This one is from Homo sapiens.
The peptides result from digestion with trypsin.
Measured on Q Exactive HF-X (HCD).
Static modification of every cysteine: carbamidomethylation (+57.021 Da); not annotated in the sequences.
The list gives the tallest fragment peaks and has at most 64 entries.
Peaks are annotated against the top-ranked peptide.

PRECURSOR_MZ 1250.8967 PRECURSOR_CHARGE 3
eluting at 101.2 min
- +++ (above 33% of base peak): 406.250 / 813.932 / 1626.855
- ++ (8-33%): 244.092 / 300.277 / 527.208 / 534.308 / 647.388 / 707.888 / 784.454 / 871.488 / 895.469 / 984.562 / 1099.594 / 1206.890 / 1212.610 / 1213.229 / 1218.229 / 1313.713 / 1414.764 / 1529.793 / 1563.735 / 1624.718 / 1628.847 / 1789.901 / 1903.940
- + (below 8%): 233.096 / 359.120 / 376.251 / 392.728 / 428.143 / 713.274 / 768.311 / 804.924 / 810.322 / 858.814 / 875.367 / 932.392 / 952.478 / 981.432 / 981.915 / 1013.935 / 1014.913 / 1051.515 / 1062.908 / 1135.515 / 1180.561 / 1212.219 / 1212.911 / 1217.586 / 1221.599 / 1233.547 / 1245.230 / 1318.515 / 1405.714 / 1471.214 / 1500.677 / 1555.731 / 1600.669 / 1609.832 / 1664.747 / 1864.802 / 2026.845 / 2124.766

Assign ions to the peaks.
406.250 (y3), 534.308 (y4), 647.388 (y5), 784.454 (y6), 392.728 (y6++), 871.488 (y7), 984.562 (y8), 1099.594 (y9), 1313.713 (y11), 1414.764 (y12), 707.888 (y12++), 1529.793 (y13), 1626.855 (y14), 813.932 (y14++), 1789.901 (y15), 895.469 (y15++), 1903.940 (y16), 952.478 (y16++), 1563.735 (y27++), 244.092 (b2), 359.120 (b3), 1062.908 (b18++), 1609.832 (y14-NH3), 804.924 (y14-H2O++), 428.143 (b4-H3PO4), 527.208 (b5-H3PO4), 713.274 (b7-H3PO4), 768.311 (b14-H3PO4++), 858.814 (b15-H2O++), 875.367 (b16-H3PO4++), 932.392 (b17-H3PO4++), 2026.845 (b18-H3PO4), 1013.935 (b18-H3PO4++), 1600.669 (b28-NH3++), 1218.229 (prec-H3PO4+++), 1245.230 (prec-NH3+++)

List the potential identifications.
DQDS(ph)VGEMK(+4)DEGEETLNYPDTTIDLSHLQPQR(+6)
Match probability: 0.98
Other contenders: none in contention